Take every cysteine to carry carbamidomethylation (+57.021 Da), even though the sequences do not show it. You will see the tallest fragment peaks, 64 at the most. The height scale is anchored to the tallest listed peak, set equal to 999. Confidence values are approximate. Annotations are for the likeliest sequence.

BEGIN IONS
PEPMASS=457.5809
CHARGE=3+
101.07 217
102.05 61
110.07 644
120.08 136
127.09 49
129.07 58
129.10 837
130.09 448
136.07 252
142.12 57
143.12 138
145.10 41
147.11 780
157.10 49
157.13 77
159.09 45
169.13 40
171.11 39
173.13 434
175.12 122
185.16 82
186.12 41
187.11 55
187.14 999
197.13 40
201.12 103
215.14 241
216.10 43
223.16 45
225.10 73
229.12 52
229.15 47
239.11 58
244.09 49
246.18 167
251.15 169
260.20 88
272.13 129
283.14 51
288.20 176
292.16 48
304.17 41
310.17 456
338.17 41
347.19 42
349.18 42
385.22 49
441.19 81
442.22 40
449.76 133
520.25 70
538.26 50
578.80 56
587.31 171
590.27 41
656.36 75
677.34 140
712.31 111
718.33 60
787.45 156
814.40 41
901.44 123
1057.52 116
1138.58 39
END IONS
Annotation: y1+ 147.11, y2+ 246.18, y6+ 677.34, y7+ 814.40, y8+ 901.44, y10+ 1057.52, y11++ 578.80, b2+ 215.14, y1-H2O+ 129.10, y1-NH3+ 130.09, y2-NH3+ 229.15, y8-H2O++ 442.22, y11-H2O+ 1138.58, b2-H2O+ 197.13, a2+ 187.14, int. VG 157.10, int. VS 187.11, int. EV-CO 201.12, int. TN 216.10, int. SH 225.10, int. EV 229.12, int. HT 239.11, imm(E) 102.05, imm(H) 110.07
Top hit: TLVGVSHTNSEVK
Reliability: high, 99%
Close rivals: none in contention
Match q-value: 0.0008; Observed mass: 1369.721 Da

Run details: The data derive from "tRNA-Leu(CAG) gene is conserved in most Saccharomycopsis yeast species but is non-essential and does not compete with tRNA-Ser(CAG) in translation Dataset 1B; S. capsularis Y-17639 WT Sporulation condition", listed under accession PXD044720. The sample under study is from Saccharomycopsis capsularis. Conditions of this sample: strain: Y-17639; genotype: wild type; material: cells; medium: YM agar; time: 24 days; condition: sporulation. The digestion used trypsin. Instrument used: Q Exactive. The peak lists were processed by MaxQuant, which moves fragments of known charge to their 1+ m/z.